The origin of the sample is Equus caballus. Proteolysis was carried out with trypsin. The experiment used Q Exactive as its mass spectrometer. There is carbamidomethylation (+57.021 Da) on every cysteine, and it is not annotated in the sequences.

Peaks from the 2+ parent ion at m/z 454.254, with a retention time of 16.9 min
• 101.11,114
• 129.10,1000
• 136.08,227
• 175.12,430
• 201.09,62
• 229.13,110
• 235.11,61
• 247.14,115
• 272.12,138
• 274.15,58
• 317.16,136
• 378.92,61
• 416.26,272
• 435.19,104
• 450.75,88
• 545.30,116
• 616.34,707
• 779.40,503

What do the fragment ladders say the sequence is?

The neutral mass is 906.493 Da for the 2+ precursor at m/z 454.254.

y series (read from the C-terminus; start 19.018, water plus a proton):
y1 175.12: +156.10 = R
y 416.26: +241.14 = a gap that fits L/I + Q (order open)
y 545.30: +129.04 = E
y 616.34: +71.04 = A
y 779.40: +163.06 = Y
Beyond the last y ion, up to the whole peptide (MH+): 128.10 = K

Together the steps give KYAE(241.14 Da)R, with each open stretch written as its mass.

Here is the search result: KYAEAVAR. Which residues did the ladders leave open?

241.14 = AVA (calculated 241.143)
Peptide mass: 906.492 Da (calculated).

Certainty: confident, 99%
Explained peaks:
175.12 → y1+ +R
416.26 → y4+ +AVA
545.30 → y5+ +E
616.34 → y6+ +A
779.40 → y7+ +Y
229.13 → y2-NH3+
274.15 → b2-H2O+
101.11 → a1+
201.09 → int. AE
235.11 → int. YA
272.12 → int. AEA
435.19 → int. YAEA
136.08 → imm. Y